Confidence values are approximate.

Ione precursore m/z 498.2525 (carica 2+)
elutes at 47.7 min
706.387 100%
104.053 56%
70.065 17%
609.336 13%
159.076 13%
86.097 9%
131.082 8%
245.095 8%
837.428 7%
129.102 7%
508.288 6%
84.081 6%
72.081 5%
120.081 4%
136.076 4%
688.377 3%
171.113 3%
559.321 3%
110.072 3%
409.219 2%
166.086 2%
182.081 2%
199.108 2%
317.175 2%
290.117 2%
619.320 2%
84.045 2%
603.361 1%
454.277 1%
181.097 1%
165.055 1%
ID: SAMPTVRSF (high)
Modifications: none | Matched intensity: 84% | Bond coverage: 6 of 8 | Organism: Homo sapiens
Marked peaks:
  70.065 imm P
  72.081 imm V
  104.053 imm M
  120.081 imm F
  131.082 a2
  159.076 b2
  166.086 y1
  171.113 int(PT-CO)
  181.097 int(PT-H2O)
  199.108 int(PT)
  290.117 b3
  409.219 y3
  454.277 int(PTVR)
  508.288 y4
  609.336 y5
  688.377 y6-H2O
  706.387 y6
  837.428 y7

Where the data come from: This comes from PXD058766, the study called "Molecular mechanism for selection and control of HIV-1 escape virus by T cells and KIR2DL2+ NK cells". Species in the dataset: Homo sapiens and Human immunodeficiency virus 1. HLA class I-peptide complexes immunoprecipitated with W6/32 from infected cells, acid-eluted, RP-HPLC pre-fractionated into odd/even pools; nanoLC C18 60 min gradient, Q Exactive HF-X DDA, HCD. Experimental condition: strain: CD4.221-C*12:02; material: B lymphoblastoid cells; treatment: HIV-1 NL4-3 PolV472A infection; genotype: virus Pol V472A mutant; time: 3 days post infection; extract: HLA class I peptides (W6/32 immunoprecipitation); fraction: even fraction pool. Protease: none.